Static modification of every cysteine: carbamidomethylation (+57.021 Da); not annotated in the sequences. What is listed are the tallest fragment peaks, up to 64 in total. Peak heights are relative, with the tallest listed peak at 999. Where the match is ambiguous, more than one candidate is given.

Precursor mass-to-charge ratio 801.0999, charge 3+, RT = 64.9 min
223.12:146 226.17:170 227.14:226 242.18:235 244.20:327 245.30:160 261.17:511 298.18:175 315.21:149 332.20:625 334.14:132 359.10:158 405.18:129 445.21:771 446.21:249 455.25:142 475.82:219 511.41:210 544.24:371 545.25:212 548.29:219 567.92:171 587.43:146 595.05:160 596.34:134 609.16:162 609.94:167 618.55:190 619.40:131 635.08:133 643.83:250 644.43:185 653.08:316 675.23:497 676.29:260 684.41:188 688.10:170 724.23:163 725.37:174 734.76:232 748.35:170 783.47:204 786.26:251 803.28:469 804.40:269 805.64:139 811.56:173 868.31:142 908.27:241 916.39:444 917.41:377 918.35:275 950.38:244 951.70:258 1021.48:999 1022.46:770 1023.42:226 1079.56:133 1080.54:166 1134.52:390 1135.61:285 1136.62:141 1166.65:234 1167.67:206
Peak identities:
261.17,y2 +NK
332.20,y3 +A
445.21,y4 +L
223.12,y4++
544.24,y5 +V
675.23,y6 +M
803.28,y7 +Q
916.39,y8 +L
1079.56,y9 +Y
1166.65,y10 +S
227.14,b2 +IL
298.18,b3 +A
548.29,b5 +LH
748.35,b7 +AE
950.38,b9 +SD
475.82,b9++
1021.48,b10 +A
511.41,b10++
1134.52,b11 +I
567.92,b11++
618.55,b12++ +T
786.26,y7-NH3
446.21,y4 isotope
676.29,y6 isotope
804.40,y7 isotope
1022.46,b10 isotope
1135.61,b11 isotope
1167.67,y10 isotope
Hits:
1) ILALHAESDAITSYLQMVLANK - secure
Chemical formula: C107H177N27O33S | Calculated mass: 2400.2723 Da | Error: +2.3 ppm | Protein: Allantoinase (allB, O32137) | Location: 179-200 | Taxon: Bacillus subtilis

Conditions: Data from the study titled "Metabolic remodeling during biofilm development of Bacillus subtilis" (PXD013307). Sample organism: Bacillus subtilis subsp. subtilis NCIB 3610 = ATCC 6051 = DSM 10. Cell pellets lysed in 6 M guanidine HCl with heating, methanol precipitation, reduction/alkylation (TCEP/CAA) in urea, overnight trypsin digestion, Strata-X desalting; peptides analysed by nanoLC-MS/MS on Orbitrap instruments. Sample conditions: strain: NCIB 3610; material: pellicle biofilm cells; time: 32 h. Protease used: trypsin. Fragmentation = HCD. Fragments were measured at unit resolution, so match them within 0.5 m/z.